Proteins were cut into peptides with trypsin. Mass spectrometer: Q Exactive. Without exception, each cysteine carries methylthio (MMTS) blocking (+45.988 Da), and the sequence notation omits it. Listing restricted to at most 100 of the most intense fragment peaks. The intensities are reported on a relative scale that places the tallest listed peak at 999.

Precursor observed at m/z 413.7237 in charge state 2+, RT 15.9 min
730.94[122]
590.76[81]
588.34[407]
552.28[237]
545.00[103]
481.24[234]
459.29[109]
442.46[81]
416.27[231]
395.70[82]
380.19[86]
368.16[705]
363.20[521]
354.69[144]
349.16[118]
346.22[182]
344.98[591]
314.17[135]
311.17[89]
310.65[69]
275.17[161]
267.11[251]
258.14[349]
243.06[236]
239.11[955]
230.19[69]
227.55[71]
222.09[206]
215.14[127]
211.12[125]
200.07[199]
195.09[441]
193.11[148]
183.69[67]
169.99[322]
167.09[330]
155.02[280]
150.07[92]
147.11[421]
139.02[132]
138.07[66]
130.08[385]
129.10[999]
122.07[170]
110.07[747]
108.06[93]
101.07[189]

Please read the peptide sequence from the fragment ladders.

With m/z 413.7237 and charge 2+, the precursor has a neutral mass of 825.433 Da.

y ions read from the C-terminal end; the starting point is water plus a proton (19.018):
y1 147.11: +128.09 = K
y2 275.17: +128.06 = Q
y4 459.29: +184.12 = maybe A + L/I; order not shown
y5 588.34: +129.05 = E
From the final y ion to the full peptide (MH+): 238.10 = maybe H + T; order not shown

b ladder (N-terminus first), start = proton (1.007):
b2 239.11: +238.10 = maybe H + T; order not shown
b3 368.16: +129.05 = E
b4 481.24: +113.08 = L/I
b5 552.28: +71.04 = A
The whole peptide (MH+ - H2O) lies 256.15 above the last b ion, matching maybe K + Q; order not shown

What the steps support is <gap 238.10>ELAQK; they leave the rest open. I and L are not distinguished.

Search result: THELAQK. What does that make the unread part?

238.10: TH, 238.107 by calculation
The peptide's calculated mass is 825.434 Da.

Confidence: 0.99
Annotation:
147.11	y1
275.17	y2
459.29	y4
588.34	y5
363.20	y6(2+)
239.11	b2
368.16	b3
481.24	b4
552.28	b5
129.10	y1-H2O
258.14	y2-NH3
354.69	y6-NH3(2+)
211.12	a2
267.11	int HE
314.17	int ELA
380.19	int HEL
101.07	immonium Q
110.07	immonium H